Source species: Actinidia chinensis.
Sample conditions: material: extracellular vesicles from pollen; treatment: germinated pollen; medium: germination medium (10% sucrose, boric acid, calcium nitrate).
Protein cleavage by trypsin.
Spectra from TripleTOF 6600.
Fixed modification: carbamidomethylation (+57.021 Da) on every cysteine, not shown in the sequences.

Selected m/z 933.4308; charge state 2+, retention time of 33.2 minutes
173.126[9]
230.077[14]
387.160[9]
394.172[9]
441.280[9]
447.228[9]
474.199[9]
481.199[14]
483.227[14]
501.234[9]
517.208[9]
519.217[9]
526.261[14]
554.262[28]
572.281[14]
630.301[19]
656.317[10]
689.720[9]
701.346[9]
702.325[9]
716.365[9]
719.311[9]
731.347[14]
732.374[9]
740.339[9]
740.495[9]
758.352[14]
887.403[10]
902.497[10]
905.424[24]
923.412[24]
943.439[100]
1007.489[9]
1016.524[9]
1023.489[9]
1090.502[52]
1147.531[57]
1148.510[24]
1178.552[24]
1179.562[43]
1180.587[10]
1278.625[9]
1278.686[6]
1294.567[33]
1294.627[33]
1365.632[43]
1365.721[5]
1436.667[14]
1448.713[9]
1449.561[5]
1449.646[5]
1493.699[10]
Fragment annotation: a2 (173.13); int DGG (230.08); b6-H2O (483.23); b6 (501.23); b7-H2O (554.26); y6 (630.30); y7 (731.35); b9-H2O (758.35); b10-H2O (905.42); b10 (923.41); y9 (943.44); y10 (1090.50); y11 (1147.53); y13 (1365.63); y14 (1436.67); y15 (1493.70)
Proposed peptides:
  SIDGGAAFGFPDTPEDAAK [probable, 90%]
Modified residues: none; Elemental formula: C82H120N20O30; Theoretical neutral mass: 1864.8479 Da; Intensity explained: 50%; Protein match: Phospholipase D (CEY00_Acc22169, A0A2R6PSH2)